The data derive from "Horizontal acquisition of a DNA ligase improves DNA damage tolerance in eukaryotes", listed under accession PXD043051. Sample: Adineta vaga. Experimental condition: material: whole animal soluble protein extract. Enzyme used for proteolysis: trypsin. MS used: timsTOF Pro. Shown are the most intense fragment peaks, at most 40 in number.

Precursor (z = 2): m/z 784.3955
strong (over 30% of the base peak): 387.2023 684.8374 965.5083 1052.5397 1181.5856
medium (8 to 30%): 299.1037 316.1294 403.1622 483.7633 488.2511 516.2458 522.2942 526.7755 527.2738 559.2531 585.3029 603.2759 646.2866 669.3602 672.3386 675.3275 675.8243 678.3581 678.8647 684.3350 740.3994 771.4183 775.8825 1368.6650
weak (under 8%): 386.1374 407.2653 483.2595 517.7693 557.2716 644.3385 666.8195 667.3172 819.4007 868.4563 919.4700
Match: SLWESPQAFDIFK
Certainty: uncertain
Also possible: SLWESPQAFDLFK (uncertain)
Observed mass: 1566.776 Da
Fragment assignments, assuming the first:
* 965.5083 = y8
* 1052.5397 = y9
* 1181.5856 = y10
* 387.2023 = b3
* 684.8374 = y11(2+)+i
* 675.8243 = y11-17(2+)
* 603.2759 = b5
* 316.1294 = internal WE
* 516.2458 = b4
* 403.1622 = internal WES
* 684.3350 = y11(2+)
* 488.2511 = a4
* 669.3602 = y5
* 740.3994 = y6
* 526.7755 = y9(2+)
* 672.3386 = internal PQAFDI
* 522.2942 = y4
* 675.3275 = y11-18(2+)
* 559.2531 = internal PQAFD
* 775.8825 = precursor-17(2+)
* 868.4563 = y7
* 483.2595 = y8(2+)
* 407.2653 = y3
* 517.7693 = y9-18(2+)